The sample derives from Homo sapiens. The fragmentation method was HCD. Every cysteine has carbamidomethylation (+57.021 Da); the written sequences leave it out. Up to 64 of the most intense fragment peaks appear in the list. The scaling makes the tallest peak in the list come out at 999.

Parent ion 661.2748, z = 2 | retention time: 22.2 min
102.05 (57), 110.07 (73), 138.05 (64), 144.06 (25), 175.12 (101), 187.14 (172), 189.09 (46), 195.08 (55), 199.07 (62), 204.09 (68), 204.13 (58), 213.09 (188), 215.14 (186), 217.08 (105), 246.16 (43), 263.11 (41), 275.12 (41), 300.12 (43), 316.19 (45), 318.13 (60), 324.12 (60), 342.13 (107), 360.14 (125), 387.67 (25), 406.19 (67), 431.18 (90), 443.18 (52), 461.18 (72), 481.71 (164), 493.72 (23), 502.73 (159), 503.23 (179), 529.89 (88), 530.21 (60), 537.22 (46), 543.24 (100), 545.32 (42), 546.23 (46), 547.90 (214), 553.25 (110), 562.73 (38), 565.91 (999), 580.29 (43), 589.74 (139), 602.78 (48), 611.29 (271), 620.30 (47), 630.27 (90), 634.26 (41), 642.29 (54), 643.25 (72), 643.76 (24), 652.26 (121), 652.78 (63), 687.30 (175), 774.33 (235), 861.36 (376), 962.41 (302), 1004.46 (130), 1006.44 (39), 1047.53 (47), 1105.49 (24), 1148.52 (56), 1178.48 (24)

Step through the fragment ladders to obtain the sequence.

In neutral form, the 2+ precursor at m/z 661.2748 has a mass of 1320.535 Da.

Here is the y series, read from the C-terminus and starting from water plus a proton (19.018):
y1 175.12: +156.10 = R
y2 246.16: +71.04 = A
y3 406.19: +160.03 = C(+57.02)
y4 543.24: +137.05 = H
y6 687.30: +144.06 = possibly G + S
y7 774.33: +87.03 = S
y8 861.36: +87.03 = S
y9 962.41: +101.05 = T
y11 1178.48: +216.07 = possibly D + T, or E + S
Gap between the last y ion and the whole peptide (MH+): 143.06 = T with the terminal +42.01

b series, read from the N-terminus, beginning at a proton (1.007):
b1 144.06: +143.05 = T with the terminal +42.01
b3 360.14: +216.08 = possibly D + T, or E + S
b4 461.18: +101.04 = T

The steps fix [Acetyl]-T<216.08>TSS<144.06>HCAR, where a mass stands for residues that they leave open.

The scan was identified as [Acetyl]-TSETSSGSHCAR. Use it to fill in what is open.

216.08: SE, 216.075 by calculation
144.06: GS, 144.053 by calculation
Total: 1320.536 Da calculated, 1320.535 Da from the precursor.

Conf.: 99%
Peak assignments: 102.05 = imm E; 110.07 = imm H; 144.06 = b1; 175.12 = y1; 189.09 = internal-TS; 199.07 = internal-SE-H2O; 213.09 = b2-H2O; 217.08 = internal-SE; 246.16 = y2; 300.12 = internal-SET-H2O; 318.13 = internal-SET; 342.13 = b3-H2O; 360.14 = b3; 387.67 = y7(2+); 406.19 = y3; 431.18 = y8(2+); 443.18 = b4-H2O; 461.18 = b4; 481.71 = y9(2+); 530.21 = b5-H2O; 537.22 = y10-H2O(2+); 543.24 = y4; 546.23 = y10(2+); 589.74 = y11(2+); 652.26 = parent-H2O(2+); 687.30 = y6; 774.33 = y7; 861.36 = y8; 962.41 = y9; 1178.48 = y11